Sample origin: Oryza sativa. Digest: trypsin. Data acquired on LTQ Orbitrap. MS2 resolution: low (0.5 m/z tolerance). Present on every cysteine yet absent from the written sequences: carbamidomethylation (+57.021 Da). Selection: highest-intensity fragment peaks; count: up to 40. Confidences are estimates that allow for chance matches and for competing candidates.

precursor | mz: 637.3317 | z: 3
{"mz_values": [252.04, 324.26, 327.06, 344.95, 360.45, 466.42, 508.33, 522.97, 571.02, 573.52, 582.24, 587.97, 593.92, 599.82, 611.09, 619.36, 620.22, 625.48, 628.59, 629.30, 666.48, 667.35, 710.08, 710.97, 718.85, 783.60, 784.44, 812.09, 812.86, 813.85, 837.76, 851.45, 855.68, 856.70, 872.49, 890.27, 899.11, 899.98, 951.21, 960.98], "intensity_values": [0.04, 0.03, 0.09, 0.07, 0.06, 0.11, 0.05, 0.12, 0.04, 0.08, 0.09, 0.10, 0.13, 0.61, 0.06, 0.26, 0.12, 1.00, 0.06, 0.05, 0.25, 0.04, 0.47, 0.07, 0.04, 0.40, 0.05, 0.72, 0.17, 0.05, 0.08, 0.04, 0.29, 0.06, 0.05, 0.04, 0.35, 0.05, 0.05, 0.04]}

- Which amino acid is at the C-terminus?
  Lysine, i.e. K.

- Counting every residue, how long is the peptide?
  Its length is 17 residues.

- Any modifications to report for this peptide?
  Yes. Modification(s): acetylation on the N-terminus.

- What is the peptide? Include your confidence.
  [+42.0106]-ASSGFSWTLPDHPKLPK 0.99

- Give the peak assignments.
  b4-H2O 327.06 | b4 344.95 | y6^2 360.45 | y8^2 466.42 | y9^2 or y13^3 522.97 | y10^2 573.52 | y5 582.24 | y16^3 599.82 | y11^2 666.48 | y12^2 710.08 | y13^2 783.60 | y14^2 812.09 | y15^2 855.68 | y16^2 899.11

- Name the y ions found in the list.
  y5, y6, y8, y10, y11, y12, y13, y14, y15 and y16.

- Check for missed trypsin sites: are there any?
  n = 1; after K14.

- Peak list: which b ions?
  b4.